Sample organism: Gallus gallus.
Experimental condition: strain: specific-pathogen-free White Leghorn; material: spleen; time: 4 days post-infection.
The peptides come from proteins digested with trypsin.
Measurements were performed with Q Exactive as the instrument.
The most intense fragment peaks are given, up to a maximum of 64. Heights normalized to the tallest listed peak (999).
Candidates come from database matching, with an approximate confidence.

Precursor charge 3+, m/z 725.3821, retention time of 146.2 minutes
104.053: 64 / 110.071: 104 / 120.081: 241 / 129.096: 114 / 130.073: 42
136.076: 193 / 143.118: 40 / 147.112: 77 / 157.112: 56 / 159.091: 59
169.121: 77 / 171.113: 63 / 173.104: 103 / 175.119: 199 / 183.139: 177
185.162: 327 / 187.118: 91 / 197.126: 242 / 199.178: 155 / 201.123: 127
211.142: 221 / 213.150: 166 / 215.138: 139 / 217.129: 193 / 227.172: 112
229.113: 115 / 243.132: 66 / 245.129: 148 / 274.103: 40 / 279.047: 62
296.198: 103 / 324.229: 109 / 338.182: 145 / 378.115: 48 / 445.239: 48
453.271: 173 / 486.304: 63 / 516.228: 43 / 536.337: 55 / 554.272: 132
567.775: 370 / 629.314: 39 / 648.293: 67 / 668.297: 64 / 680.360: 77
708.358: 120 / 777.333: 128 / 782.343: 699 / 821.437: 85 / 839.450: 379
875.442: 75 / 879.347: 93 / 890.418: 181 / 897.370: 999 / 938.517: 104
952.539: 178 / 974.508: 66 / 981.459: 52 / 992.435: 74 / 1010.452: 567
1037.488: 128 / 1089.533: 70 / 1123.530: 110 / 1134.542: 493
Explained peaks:
m/z 175.12: y(1)+ +R
m/z 338.18: y(2)+ +Y
m/z 668.30: y(5)+ +NSE
m/z 782.34: y(7)+ +GG
m/z 897.37: y(8)+ +D
m/z 1010.45: y(9)+ +I
m/z 1123.53: y(10)+ +I
m/z 938.52: b(9)+
m/z 992.44: y(9)-H2O+
m/z 185.16: a(2)+
m/z 274.10: internal-TGD
m/z 324.23: internal-PLL
m/z 453.27: internal-PLLE
m/z 136.08: imm. Y
What it could be: {"LVPLLETGDIIIDGGNSEYR": "90%"}
Chemical formula: C96H156N24O33
Mass error: -1.0 ppm
Bond coverage: 8 of 19
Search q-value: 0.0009
Observed mass: 2173.124 Da
Looks chimeric with: LTVPFLEQC[+45.9877]PVR [z=2] - b(2)+ 215.14, y(5)+ 648.29, y(6)+ 777.33, y(7)+ 890.42, y(8)+ 1037.49, y(9)+ 1134.54